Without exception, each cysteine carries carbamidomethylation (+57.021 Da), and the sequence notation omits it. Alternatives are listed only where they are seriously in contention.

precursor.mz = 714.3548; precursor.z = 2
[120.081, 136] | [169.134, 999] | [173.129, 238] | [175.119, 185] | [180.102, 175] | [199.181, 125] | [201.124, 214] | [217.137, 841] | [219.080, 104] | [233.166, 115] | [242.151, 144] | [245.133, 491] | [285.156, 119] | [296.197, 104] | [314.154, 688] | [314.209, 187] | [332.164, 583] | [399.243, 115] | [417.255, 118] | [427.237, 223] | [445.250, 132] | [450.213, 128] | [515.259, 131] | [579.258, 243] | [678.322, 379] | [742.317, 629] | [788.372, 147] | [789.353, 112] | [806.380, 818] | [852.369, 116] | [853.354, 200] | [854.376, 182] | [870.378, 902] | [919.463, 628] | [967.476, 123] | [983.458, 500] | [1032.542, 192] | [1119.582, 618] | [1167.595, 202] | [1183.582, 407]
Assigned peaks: 870.378: y6, 217.137: a2, 806.380: y6-64, 314.154: b3-18, 742.317: y5, 919.463: y7-64, 1119.582: y9-64, 332.164: b3, 983.458: y7, 245.133: b2, 1183.582: y9, 678.322: y5-64, 579.258: y4, 173.129: internal SL-28, 427.237: b4-18, 201.124: internal SL, 853.354: y6-17, 314.209: internal SLI, 175.119: y1, 242.151: internal IQ, 445.250: b4, 515.259: y4-64, 450.213: y3, 417.255: a4, 852.369: y6-18, 219.080: internal MS, 296.197: internal SLI-18
ID: LMSLIQYEM(ox)QR
Certainty: almost certain
Could also be: -
Chemical formula: C61H102N16O19S2
Theoretical neutral mass: 1426.6949 Da
Precursor mass error: +0.1 ppm
Intensity explained: 78%
Precursor neutral mass: 1426.695 Da

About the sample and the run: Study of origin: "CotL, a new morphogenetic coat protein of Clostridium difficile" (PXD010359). This one is from Clostridioides difficile 630. Sample conditions: strain: 630; material: spores; extract: total spore proteins, urea 8 M. Peptides were generated by digestion with trypsin. Mass spectrometer: Q Exactive HF. Fragmentation method: HCD.